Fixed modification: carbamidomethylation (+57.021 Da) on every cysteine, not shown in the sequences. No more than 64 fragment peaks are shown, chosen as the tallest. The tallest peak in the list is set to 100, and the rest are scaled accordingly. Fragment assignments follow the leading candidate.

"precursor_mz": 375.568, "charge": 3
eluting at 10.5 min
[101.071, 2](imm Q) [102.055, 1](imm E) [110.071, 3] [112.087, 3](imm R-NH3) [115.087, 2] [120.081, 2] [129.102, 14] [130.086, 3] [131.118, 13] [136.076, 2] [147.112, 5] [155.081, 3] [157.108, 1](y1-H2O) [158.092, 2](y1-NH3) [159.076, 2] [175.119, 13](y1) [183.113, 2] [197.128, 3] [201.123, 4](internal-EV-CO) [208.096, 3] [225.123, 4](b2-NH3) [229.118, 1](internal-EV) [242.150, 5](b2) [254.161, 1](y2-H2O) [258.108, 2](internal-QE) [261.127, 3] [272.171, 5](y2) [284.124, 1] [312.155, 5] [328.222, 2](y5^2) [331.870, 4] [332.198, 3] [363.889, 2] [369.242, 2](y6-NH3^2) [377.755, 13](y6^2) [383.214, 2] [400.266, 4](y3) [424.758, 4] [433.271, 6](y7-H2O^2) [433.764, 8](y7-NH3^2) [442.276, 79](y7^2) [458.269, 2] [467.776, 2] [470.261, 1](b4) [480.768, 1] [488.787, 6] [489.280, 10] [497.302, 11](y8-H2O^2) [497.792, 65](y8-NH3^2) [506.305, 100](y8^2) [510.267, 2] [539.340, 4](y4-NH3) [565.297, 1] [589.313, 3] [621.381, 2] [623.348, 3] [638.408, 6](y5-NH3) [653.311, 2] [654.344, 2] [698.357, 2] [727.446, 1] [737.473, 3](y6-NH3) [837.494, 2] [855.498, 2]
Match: LQEVVRKPR (confidence 99%)
Monoisotopic mass: 1123.6826 Da
Share of listed intensity explained: 74%
Taxon: Homo sapiens
Residues whose order the peaks leave open: V5-R6

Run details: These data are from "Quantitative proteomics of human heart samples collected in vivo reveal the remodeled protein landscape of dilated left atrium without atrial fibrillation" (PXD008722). The sample under study is from Homo sapiens. Conditions of this sample: material: right atrium biopsy; clinical group: mitral valve regurgitation; fraction: 11. Proteolysis was carried out with trypsin. How were the spectra acquired? On Q Exactive, using HCD.